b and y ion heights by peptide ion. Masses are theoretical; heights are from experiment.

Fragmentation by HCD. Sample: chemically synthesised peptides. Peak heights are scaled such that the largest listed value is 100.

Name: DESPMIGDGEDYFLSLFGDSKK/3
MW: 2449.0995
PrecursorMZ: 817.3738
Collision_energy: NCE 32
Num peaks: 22
147.113 12 y1
245.077 100 b2
275.208 8 y2
332.109 28 b3
362.240 17 y3
429.162 7 b4
441.240 7 y8^2
534.288 39 y5
560.202 10 b5
681.357 54 y6
794.441 34 y7
803.393 18 y14^2
881.473 89 y8
889.418 51 y16^2
902.356 6 b9
945.960 40 y17^2
994.557 48 y9
1011.480 13 y18^2
1060.006 31 y19^2
1141.625 37 y10
1304.688 13 y11
1777.828 10 y16

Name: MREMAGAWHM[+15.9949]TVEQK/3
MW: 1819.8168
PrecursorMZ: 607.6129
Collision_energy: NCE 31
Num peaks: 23
147.113 36 y1
275.171 29 y2
288.149 2 b2
404.214 11 y3
444.716 38 y7^2
467.207 4 b8^2
503.282 9 y4
535.737 60 b9^2
537.755 4 y8^2
548.232 3 b4
604.330 24 y5
609.254 36 b10^2
619.269 15 b5
659.778 55 b11^2
676.291 15 b6
709.312 39 b12^2
747.328 75 b7
751.365 38 y6
773.834 92 b13^2
837.863 24 b14^2
888.424 20 y7
933.407 100 b8
1070.466 15 b9

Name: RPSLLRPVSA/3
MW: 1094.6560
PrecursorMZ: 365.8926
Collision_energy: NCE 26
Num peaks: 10
177.087 28 y2
254.161 13 b2
341.193 20 b3
362.235 45 b6^2
410.761 19 b7^2
454.277 14 b4
460.295 100 b8^2
503.811 91 b9^2
529.309 9 y5
642.393 21 y6

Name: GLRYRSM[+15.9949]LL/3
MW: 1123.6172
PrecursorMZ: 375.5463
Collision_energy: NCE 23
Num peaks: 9
132.102 16 y1
171.113 1 b2
245.186 2 y2
323.693 1 b5^2
367.209 5 b6^2
440.727 100 b7^2
477.763 1 y7^2
497.269 84 b8^2
880.446 1 b7

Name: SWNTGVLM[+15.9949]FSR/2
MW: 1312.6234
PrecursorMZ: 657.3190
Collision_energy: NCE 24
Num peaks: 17
175.119 8 y1
262.151 9 y2
274.119 96 b2
388.162 15 b3
409.219 27 y3
463.742 4 y8^2
489.209 23 b4
520.763 17 y9^2
546.231 5 b5
556.255 31 y4
645.299 16 b6
669.339 72 y5
768.407 24 y6
825.429 72 y7
905.419 4 b8
926.476 50 y8
1040.519 100 y9

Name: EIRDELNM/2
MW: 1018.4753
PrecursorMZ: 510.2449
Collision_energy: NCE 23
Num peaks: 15
150.058 79 y1
243.134 3 b2
264.101 55 y2
322.156 2 b5^2
377.185 2 y3
378.698 4 b6^2
399.235 3 b3
435.719 11 b7^2
445.724 3 y7^2
514.262 4 b4
621.255 1 y5
643.305 30 b5
756.389 100 b6
777.356 10 y6
870.432 100 b7